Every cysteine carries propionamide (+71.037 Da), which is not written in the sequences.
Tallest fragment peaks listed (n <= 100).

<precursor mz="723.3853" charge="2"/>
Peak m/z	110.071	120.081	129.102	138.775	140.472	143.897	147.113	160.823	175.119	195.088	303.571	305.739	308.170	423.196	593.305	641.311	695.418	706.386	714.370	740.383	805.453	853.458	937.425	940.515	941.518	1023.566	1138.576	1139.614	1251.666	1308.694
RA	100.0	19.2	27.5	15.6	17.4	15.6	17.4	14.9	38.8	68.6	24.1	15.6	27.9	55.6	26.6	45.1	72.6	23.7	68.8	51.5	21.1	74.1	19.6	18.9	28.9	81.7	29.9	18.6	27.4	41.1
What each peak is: {"110.071": "Imm-H", "175.119": "y1", "195.088": "b2", "308.170": "b3", "423.196": "b4", "593.305": "b6", "641.311": "y6", "706.386": "b7", "714.370": "parent-H2O(2+)", "740.383": "y7", "805.453": "b8", "853.458": "y8", "1023.566": "y10", "1138.576": "y11", "1251.666": "y12", "1308.694": "y13"}
Putative peptide: HGLDGILVSNHGAR
Assignment confidence: high
Other contenders: -
Mods: none; Chemical formula: C61H100N22O19; Calculated monoisotopic mass: 1444.7535 Da; Error: +1.8 ppm; Backbone bonds with an ion: 8 of 13; Protein's organism: Bos taurus; Measured neutral mass: 1444.756 Da

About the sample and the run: The sample originates from Bos taurus. The sample: strain: German Holstein; material: kidney cortex and medulla; medium: total mixed ration, 15% crude protein. Digestion: trypsin. Which instrument? Q Exactive HF.